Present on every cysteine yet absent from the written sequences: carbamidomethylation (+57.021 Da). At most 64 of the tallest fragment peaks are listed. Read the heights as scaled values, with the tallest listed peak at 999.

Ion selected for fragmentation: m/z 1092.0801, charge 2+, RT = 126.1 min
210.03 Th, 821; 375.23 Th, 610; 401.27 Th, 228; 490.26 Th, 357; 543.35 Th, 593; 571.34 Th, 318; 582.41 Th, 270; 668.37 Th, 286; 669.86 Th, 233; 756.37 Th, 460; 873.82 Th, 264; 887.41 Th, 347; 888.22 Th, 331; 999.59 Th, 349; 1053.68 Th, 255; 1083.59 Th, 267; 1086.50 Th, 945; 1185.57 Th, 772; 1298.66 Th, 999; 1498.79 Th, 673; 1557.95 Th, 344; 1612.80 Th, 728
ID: KIDTLNSLLVAQMHEDLSR - high, 99%
Mods: none
Chemical formula: C93H159N27O31S
Precursor mass error: +1.9 ppm
Backbone bonds with an ion: 9 of 18
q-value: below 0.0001
Precursor neutral mass: 2182.146 Da
Fragment assignments:
375.23: y3
490.26: y4
543.35: a5
571.34: b5
668.37: b6-NH3
756.37: y6
887.41: y7
1083.59: parent-NH3++
1086.50: y9
1185.57: y10
1298.66: y11
1498.79: y13
1612.80: y14

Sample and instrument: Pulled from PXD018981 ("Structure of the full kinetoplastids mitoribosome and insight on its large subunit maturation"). Species in the dataset: Leishmania tarentolae and Trypanosoma cruzi cruzi. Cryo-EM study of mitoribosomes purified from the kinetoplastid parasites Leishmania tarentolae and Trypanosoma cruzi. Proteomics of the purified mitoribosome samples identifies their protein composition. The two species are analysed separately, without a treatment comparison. Cleavage enzyme: trypsin. The measurements used Q Exactive as the mass spectrometer and HCD for fragmentation.